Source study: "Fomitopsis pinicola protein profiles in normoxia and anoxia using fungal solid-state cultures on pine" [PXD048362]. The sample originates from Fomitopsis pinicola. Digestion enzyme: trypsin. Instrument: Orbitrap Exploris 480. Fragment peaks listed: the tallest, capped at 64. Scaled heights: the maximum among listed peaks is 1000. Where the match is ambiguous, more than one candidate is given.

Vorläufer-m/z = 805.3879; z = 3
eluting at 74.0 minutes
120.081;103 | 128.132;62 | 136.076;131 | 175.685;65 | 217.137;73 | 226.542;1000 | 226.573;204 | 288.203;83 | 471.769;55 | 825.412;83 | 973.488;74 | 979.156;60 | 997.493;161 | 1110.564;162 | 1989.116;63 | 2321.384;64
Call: MLQQESPEDFVLATGEMHPVR (0.60); or none of these (0.40)
Observed mass: 2413.142 Da
Ions assigned:
825.412 → y7
997.493 → y9 +AT
1110.564 → y10 +L
217.137 → a2
120.081 → imm. F